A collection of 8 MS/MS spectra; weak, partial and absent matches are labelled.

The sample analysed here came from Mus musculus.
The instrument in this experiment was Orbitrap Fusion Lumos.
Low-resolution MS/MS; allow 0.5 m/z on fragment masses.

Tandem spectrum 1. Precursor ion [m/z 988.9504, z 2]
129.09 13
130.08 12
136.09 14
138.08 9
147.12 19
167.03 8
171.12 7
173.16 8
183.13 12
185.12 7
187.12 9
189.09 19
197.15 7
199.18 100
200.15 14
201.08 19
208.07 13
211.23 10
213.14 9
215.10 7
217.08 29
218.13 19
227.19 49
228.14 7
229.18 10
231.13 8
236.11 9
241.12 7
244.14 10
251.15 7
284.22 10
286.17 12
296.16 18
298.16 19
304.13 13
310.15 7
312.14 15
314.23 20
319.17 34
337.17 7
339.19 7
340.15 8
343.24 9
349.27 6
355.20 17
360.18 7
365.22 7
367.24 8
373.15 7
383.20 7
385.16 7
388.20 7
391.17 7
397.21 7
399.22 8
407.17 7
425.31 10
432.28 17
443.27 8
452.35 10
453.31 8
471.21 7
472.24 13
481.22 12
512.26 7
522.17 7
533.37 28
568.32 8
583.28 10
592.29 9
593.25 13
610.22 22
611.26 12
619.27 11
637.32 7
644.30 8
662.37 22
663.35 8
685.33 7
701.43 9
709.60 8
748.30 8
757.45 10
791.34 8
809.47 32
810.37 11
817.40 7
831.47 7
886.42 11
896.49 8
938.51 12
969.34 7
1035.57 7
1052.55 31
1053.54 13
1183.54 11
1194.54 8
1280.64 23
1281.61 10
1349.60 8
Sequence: LISESS(+79.97)PMNEFETLTAK
Conf.: 50%
Also possible: LISES(+79.97)SPMNEFETLTAK, 45%
Source protein: Kinesin-like protein KIF21A (Kif21a, Q9QXL2)
Ion assignments (first sequence): 147.12 = y1 | 218.13 = y2 | 319.17 = y3 | 432.28 = y4 | 533.37 = y5 | 662.37 = y6 | 809.47 = y7 | 938.51 = y8 | 1052.55 = y9 | 1183.54 = y10 | 592.29 = y10++ | 1280.64 = y11 | 227.19 = b2 | 314.23 = b3 | 443.27 = b4 | 129.09 = y1-H2O | 644.30 = y6-H2O | 1035.57 = y9-NH3 | 1349.60 = y12-H3PO4 | 296.16 = b3-H2O | 425.31 = b4-H2O | 512.26 = b5-H2O | 199.18 = a2 | 286.17 = a3 | 663.35 = y6 13C | 810.37 = y7 13C | 1053.54 = y9 13C | 1281.61 = y11 13C

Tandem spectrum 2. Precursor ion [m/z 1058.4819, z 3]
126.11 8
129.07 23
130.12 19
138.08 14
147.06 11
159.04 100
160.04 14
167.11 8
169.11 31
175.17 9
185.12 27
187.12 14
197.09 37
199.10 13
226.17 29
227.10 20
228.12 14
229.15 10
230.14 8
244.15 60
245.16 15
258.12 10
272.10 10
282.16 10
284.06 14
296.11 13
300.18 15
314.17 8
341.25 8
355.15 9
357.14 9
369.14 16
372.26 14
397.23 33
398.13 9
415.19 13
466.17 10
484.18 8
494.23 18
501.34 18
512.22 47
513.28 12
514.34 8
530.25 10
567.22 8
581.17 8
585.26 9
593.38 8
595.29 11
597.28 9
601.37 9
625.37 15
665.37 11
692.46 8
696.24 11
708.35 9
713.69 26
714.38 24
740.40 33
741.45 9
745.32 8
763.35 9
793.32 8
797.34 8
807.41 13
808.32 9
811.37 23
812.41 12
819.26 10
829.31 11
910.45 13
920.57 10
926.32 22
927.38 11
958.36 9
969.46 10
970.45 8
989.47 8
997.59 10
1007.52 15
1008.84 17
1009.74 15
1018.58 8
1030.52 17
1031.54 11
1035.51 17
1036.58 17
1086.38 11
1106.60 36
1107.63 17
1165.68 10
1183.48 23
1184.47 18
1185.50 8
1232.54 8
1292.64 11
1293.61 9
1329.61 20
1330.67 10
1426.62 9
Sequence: unassigned

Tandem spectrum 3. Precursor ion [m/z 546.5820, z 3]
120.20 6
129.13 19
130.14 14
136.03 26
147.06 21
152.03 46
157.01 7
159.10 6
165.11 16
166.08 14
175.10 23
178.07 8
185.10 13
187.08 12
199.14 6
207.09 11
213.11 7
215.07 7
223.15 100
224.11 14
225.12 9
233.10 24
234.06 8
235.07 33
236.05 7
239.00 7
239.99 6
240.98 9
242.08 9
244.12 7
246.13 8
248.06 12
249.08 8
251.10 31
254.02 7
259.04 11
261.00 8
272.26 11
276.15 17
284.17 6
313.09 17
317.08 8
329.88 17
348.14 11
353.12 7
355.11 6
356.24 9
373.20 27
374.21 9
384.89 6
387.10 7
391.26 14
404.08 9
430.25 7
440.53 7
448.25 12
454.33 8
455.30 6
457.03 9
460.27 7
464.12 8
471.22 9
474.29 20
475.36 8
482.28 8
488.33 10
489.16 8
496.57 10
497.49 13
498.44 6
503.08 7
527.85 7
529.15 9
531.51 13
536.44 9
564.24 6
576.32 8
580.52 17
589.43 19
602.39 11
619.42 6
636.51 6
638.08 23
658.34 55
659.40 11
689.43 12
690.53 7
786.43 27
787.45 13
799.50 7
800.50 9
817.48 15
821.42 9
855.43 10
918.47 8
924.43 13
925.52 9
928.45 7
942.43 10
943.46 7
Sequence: SYIPHSS(+79.97)PSQTPTR
Conf.: 85%
Also possible: SYIPHS(+79.97)SPSQTPTR, 10%
Chemical formula: C67H105N20O26P; Theoretical neutral mass: 1636.7247 Da; Mass error: -0.3 ppm; Matched intensity: 30%; Backbone bonds with an ion: 9 of 13; Source protein: Autophagy-related protein 2 homolog B (Atg2b, Q80XK6)
Ion assignments (first sequence): 175.10 = y1 | 276.15 = y2 | 373.20 = y3 | 474.29 = y4 | 602.39 = y5 | 689.43 = y6 | 786.43 = y7 | 589.43 = y10++ | 251.10 = b2 | 355.11 = y3-H2O | 855.43 = y8-H3PO4 | 942.43 = y9-H3PO4 | 233.10 = b2-H2O | 223.15 = a2 | 136.03 = imm(Y) | 374.21 = y3 13C | 787.45 = y7 13C | 943.46 = y9-H3PO4 13C

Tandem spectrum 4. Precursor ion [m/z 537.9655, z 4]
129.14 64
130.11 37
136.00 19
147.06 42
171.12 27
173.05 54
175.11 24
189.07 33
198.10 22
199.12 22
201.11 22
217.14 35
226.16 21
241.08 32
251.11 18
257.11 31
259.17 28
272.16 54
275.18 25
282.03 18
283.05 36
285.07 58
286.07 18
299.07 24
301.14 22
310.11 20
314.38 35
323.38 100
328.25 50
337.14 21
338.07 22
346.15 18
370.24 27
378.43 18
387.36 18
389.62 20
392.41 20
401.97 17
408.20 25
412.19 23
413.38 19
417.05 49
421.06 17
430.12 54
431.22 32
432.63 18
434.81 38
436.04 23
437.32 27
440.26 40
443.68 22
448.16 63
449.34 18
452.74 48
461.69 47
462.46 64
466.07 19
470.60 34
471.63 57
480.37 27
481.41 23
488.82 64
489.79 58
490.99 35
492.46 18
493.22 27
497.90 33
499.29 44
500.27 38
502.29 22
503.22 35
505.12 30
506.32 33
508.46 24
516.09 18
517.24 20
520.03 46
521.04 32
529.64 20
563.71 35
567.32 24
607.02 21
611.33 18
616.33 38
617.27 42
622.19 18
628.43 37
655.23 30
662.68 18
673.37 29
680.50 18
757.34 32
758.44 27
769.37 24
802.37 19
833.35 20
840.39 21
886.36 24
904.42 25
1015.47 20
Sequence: HFYSSS(+79.97)ESEEEEESHKK
Conf.: 50%
Also possible: HFYSS(+79.97)SESEEEEESHKK, 25%; HFYS(+79.97)SSESEEEEESHKK, 25%
Source protein: SH3-containing GRB2-like protein 3-interacting protein 1 (Sgip1, Q8VD37)
Ion assignments (first sequence): 147.06 = y1 | 275.18 = y2 | 412.19 = y3 | 499.29 = y4 | 628.43 = y5 | 757.34 = y6 | 886.36 = y7 | 443.68 = y7++ | 1015.47 = y8 | 508.46 = y8++ | 616.33 = y10++ | 285.07 = b2 | 448.16 = b3 | 622.19 = b5 | 503.22 = b8++ | 611.33 = y5-NH3 | 802.37 = y14-H3PO4++ | 430.12 = b3-H2O | 517.24 = b4-H2O | 346.15 = b6-H3PO4++ | 257.11 = a2 | 136.00 = imm(Y) | 449.34 = b3 13C

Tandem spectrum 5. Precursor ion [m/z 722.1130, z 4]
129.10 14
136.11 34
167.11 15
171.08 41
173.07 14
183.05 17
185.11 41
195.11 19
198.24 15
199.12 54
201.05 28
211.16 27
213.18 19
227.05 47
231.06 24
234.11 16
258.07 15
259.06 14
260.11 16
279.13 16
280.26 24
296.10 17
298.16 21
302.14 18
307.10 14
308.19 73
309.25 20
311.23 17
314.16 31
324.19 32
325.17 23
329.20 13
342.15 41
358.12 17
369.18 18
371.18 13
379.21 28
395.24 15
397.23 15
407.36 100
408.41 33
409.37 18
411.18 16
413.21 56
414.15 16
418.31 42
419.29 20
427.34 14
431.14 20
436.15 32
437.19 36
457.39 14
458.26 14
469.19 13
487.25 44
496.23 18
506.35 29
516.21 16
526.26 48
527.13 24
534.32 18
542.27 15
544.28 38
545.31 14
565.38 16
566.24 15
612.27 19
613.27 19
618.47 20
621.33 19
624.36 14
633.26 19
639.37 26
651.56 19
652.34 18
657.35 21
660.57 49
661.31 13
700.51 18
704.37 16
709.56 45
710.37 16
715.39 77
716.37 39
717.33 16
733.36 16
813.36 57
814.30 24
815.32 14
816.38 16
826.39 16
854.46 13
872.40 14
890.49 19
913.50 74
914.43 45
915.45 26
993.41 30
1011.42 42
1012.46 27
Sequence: ETEALLQSIGISPEPPLVPTPMS(+79.97)PSSK
Conf.: 95%
Chemical formula: C124H206N29O45PS; Theoretical neutral mass: 2884.4181 Da; Mass error: +1.7 ppm; Matched intensity: 39%; Backbone bonds with an ion: 11 of 26; Source protein: Cytoplasmic dynein 1 intermediate chain 1 (Dync1i1, O88485)
Ion assignments: 234.11 = y2 | 418.31 = y4 | 813.36 = y7 | 407.36 = y7++ | 914.43 = y8 | 1011.42 = y9 | 709.56 = y13++ | 231.06 = b2 | 431.14 = b4 | 544.28 = b5 | 657.35 = b6 | 872.40 = b8 | 129.10 = y1-H2O | 487.25 = y5-H3PO4 | 715.39 = y7-H3PO4 | 913.50 = y9-H3PO4 | 993.41 = y9-H2O | 213.18 = b2-H2O | 342.15 = b3-H2O | 413.21 = b4-H2O | 526.26 = b5-H2O | 639.37 = b6-H2O | 854.46 = b8-H2O | 414.15 = b4-H2O 13C | 545.31 = b5 13C | 814.30 = y7 13C | 915.45 = y8 13C | 1012.46 = y9 13C

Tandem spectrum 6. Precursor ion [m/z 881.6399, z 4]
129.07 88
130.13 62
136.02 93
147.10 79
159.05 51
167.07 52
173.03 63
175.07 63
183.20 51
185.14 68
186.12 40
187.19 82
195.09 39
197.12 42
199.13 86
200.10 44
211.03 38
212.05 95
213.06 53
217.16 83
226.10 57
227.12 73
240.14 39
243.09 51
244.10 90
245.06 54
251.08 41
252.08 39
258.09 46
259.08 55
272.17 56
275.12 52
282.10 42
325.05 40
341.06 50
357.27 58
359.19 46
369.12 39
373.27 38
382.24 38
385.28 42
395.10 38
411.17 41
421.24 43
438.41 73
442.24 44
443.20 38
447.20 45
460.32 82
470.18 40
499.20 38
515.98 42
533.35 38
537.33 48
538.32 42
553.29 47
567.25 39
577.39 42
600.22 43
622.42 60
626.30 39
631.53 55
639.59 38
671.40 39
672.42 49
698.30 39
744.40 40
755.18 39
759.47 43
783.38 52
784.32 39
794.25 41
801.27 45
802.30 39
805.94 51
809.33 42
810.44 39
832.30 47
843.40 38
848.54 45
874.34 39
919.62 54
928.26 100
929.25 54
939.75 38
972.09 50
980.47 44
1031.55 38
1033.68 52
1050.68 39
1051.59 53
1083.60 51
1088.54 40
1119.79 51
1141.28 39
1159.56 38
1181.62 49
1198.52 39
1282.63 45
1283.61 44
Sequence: no reliable match

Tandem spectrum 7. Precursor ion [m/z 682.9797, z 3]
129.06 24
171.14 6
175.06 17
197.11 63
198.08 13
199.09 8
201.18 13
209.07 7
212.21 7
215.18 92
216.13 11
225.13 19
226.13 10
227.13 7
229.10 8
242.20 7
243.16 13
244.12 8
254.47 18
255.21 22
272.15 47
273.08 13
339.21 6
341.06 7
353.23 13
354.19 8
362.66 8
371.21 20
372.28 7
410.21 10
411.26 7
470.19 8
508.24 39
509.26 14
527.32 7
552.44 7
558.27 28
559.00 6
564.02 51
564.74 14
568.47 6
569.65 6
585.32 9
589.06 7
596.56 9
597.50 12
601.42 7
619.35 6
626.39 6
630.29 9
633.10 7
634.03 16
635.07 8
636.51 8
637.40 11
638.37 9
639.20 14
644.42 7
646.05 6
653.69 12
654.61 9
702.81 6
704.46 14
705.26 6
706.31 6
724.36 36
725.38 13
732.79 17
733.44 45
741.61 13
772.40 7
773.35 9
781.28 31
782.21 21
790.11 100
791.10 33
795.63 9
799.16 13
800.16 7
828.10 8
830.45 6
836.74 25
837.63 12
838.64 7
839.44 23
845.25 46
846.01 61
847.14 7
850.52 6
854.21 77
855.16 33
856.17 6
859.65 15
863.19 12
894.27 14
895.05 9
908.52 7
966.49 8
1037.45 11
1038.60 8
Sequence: EIQNGTLRES(+79.97)DSEHVPR
Conf.: 98%
Chemical formula: C80H132N27O34P; Theoretical neutral mass: 2045.9168 Da; Mass error: +0.2 ppm; Matched intensity: 30%; Backbone bonds with an ion: 7 of 16; Source protein: Kinectin (Ktn1, Q61595)
Ion assignments: 175.06 = y1 | 272.15 = y2 | 508.24 = y4 | 637.40 = y5 | 724.36 = y6 | 362.66 = y6++ | 702.81 = y11++ | 243.16 = b2 | 619.35 = y5-H2O | 1037.45 = y9-H3PO4 | 597.50 = y10-H3PO4++ | 704.46 = y12-H3PO4++ | 225.13 = b2-H2O | 215.18 = a2 | 353.23 = y3-H2O or b3-H2O | 371.21 = y3 or b3 | 790.11 = b14-H3PO4++ or y14-H3PO4++ | 509.26 = y4 13C | 725.38 = y6 13C | 1038.60 = y9-H3PO4 13C

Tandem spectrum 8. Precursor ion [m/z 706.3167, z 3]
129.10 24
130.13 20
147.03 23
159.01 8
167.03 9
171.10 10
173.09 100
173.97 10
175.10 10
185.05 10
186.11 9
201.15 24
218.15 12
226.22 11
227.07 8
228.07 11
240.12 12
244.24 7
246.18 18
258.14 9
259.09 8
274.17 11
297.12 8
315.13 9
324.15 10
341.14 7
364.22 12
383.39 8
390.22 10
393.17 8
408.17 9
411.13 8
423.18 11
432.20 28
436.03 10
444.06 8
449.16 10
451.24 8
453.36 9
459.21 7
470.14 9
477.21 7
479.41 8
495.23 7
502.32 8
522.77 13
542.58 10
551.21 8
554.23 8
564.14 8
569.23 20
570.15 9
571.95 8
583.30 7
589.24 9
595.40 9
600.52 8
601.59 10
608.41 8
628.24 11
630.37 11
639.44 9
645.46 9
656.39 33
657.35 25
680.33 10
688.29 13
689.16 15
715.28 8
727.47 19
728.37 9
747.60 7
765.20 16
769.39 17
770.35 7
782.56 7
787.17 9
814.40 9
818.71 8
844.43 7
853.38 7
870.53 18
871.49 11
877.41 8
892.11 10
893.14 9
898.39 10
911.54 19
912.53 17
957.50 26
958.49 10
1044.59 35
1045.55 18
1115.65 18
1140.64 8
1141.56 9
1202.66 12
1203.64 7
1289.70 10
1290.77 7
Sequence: SIQGS(+79.97)STSSSASSTLSHGEVK
Conf.: 35%
Also possible: SIQGSS(+79.97)TSSSASSTLSHGEVK, 35%; SIQGSSTS(+79.97)SSASSTLSHGEVK, 10%; SIQGSST(+79.97)SSSASSTLSHGEVK, 10%
Source protein: Disco-interacting protein 2 homolog B (Dip2b, Q3UH60)
Ion assignments (first sequence): 147.03 = y1 | 246.18 = y2 | 432.20 = y4 | 569.23 = y5 | 656.39 = y6 | 769.39 = y7 | 870.53 = y8 | 957.50 = y9 | 479.41 = y9++ | 1044.59 = y10 | 522.77 = y10++ | 1115.65 = y11 | 1202.66 = y12 | 1289.70 = y13 | 645.46 = y13++ | 689.16 = y14++ | 201.15 = b2 | 129.10 = y1-H2O | 853.38 = y8-NH3 | 898.39 = b9-NH3 | 173.09 = a2 | 570.15 = y5 13C | 770.35 = y7 13C | 871.49 = y8 13C | 958.49 = y9 13C | 1045.55 = y10 13C | 1203.64 = y12 13C | 1290.77 = y13 13C